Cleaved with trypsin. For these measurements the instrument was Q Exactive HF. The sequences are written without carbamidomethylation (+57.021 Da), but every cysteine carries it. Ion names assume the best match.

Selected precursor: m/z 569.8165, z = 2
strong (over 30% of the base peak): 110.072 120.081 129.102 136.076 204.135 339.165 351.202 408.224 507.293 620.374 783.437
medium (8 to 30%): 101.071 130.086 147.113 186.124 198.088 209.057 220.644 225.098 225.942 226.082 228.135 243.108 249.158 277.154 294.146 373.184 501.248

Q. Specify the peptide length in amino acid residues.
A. 10 residues long.

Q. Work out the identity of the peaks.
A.
147.113 y1+ +K
204.135 y2+ +G
351.202 y3+ +F
408.224 y4+ +G
507.293 y5+ +V
620.374 y6+ +L
783.437 y7+ +Y
243.108 b2+ +QN
129.102 y1-H2O+
130.086 y1-NH3+
186.124 y2-H2O+
225.098 b2-H2O+
226.082 b2-NH3+
339.165 b3-NH3+
501.248 b4-H2O+
101.071 a1+
228.135 internal-NL
249.158 internal-LY-CO
277.154 internal-LY
120.081 immonium F
136.076 immonium Y

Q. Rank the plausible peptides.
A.
* QNLYLVGFGK, probability 0.99

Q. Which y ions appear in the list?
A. y1, y2, y3, y4, y5, y6 and y7.

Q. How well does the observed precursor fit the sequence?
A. Calculation gives m/z 569.8164, hence an error of +0.2 ppm.

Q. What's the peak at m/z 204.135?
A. m/z 204.135: y2+, the last 2 residues (GK), charge 1+.

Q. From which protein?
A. Glycerate kinase (GLYCTK, Q8IVS8), residues 79 to 88.